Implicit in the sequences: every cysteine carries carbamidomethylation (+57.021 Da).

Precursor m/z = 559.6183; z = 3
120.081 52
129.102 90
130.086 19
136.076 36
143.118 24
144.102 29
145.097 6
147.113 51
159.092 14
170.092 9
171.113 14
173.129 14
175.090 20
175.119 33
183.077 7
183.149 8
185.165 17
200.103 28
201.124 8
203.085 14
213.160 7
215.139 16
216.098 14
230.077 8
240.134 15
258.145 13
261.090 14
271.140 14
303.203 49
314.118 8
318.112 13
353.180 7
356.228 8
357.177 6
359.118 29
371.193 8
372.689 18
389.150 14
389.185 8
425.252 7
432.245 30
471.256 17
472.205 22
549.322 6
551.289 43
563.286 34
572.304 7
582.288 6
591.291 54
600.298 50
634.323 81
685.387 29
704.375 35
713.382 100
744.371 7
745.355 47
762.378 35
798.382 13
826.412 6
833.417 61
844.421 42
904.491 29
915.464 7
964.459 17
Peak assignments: 147.113 [y1], 303.203 [y3], 432.245 [y4], 563.286 [y5], 634.323 [y6], 762.378 [y7], 833.417 [y8], 964.459 [y9], 356.228 [b3], 471.256 [b4], 600.298 [b5], 713.382 [b6], 844.421 [b7], 915.464 [b8], 129.102 [y1-H2O], 130.086 [y1-NH3], 744.371 [y7-H2O], 745.355 [y7-NH3], 372.689 [y7-H2O^2], 582.288 [b5-H2O], 826.412 [b7-H2O], 572.304 [a5], 685.387 [a6], 175.090 [MA-CO internal], 200.103 [AQ internal], 203.085 [MA internal], 230.077 [ND internal], 261.090 [ME internal], 271.140 [AQA internal], 318.112 [MEG internal], 359.118 [NDE internal], 389.150 [AMEG internal], 472.205 [INDE internal]
Likeliest peptide: KINDEIMAQAMEGVK
Probability correct: 99%
Competing matches: n/a
Mods: none
Chemical formula: C70H121N19O24S2
Calculated monoisotopic mass: 1675.8273 Da
Matched intensity: 64%
Bonds covered: 11 of 14
Precursor neutral mass: 1675.833 Da
Order not shown by the fragments: K1-N3, G13-V14

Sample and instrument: Taxon: Roseburia intestinalis L1-82. Experimental condition: strain: L1-82; genome: PRJNA30005; medium: YCFA with 0.5% acetylated galactoglucomannan; time: mid-exponential phase. Enzyme used for proteolysis: trypsin. Note that the data were acquired on Q Exactive with HCD fragmentation.